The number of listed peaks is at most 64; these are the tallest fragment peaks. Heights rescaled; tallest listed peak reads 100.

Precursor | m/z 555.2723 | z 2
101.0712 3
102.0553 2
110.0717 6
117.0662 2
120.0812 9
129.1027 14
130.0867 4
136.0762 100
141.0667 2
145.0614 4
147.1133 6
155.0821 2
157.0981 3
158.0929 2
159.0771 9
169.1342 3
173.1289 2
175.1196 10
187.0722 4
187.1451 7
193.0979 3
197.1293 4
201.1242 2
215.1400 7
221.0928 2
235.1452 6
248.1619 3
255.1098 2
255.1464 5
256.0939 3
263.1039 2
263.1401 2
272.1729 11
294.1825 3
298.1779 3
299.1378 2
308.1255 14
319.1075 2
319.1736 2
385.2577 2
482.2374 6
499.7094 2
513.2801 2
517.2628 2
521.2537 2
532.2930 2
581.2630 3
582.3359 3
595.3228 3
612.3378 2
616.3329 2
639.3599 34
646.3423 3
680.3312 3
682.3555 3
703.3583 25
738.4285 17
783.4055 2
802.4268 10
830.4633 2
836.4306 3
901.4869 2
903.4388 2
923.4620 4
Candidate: SGYVGNM[Oxidation]IPR
ID confidence: high, 99%
Chemical formula: C47H76N14O15S | Calculated mass: 1108.5335 Da | Precursor error: -3.1 ppm | Bond coverage: 8 of 9 | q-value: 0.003 | Stretches of unproven order: S1-G2
Assignments: 175.1196 is y1, 272.1729 is y2, 385.2577 is y3, 532.2930 is y4, 646.3423 is y5, 703.3583 is y6, 802.4268 is y7, 145.0614 is b2, 308.1255 is b3, 158.0929 is y1-NH3, 255.1464 is y2-NH3, 582.3359 is y5-CH4SO, 639.3599 is y6-CH4SO, 738.4285 is y7-CH4SO, 901.4869 is y8-CH4SO, 117.0662 is a2, 129.1027 is internal VG-CO, 157.0981 is internal VG, 193.0979 is internal GY-CO, 221.0928 is internal GY, 235.1452 is internal YV-CO, 263.1401 is internal YV, 319.1075 is internal GNM[Oxidation], 136.0762 is imm Y

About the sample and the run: The sample: organism: human gut metagenome; material: feces; clinical group: healthy. The enzyme used for digestion was trypsin. Note that the data were acquired on orbitrap with HCD fragmentation.